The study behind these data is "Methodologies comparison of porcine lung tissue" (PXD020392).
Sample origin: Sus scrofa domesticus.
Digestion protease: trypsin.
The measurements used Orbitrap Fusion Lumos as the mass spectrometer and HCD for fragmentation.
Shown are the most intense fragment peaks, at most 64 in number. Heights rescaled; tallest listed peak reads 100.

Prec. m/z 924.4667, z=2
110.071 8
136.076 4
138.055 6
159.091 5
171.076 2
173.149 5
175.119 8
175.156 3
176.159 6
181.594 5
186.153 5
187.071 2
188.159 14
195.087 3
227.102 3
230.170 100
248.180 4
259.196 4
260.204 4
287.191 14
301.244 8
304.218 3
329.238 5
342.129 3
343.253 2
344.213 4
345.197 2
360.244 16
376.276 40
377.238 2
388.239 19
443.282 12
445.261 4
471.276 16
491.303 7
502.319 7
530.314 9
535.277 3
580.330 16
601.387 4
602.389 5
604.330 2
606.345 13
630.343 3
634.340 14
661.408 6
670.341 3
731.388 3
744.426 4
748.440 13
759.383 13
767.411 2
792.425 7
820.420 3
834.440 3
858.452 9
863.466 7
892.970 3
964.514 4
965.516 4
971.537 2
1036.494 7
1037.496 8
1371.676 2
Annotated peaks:
376.276,y1
491.303,y2
661.408,y4
748.440,y5
863.466,y6
964.514,y7
287.191,b1
388.239,b2
535.277,b3
471.276,b3-CH4SO
634.340,b4-CH4SO
820.420,b5-CH4SO
1036.494,b7-CH4SO
259.196,a1
360.244,a2
136.076,Y immonium
159.091,W immonium
230.170,whole tag
965.516,y7 iso1
1037.496,b7-CH4SO iso1
Putative peptide: [TMT6plex]-GTM[Oxidation]YWTDSGLDK[TMT6plex] - almost certain
Modified residues: a TMT 6/10/11-plex tag on the N-terminus, oxidation on M3 and a TMT 6/10/11-plex tag on K12 | Chemical formula: C76[13C]8H128N16[15N]2O26S | Calculated mass: 1846.9177 Da | Bond coverage: 9 of 11 | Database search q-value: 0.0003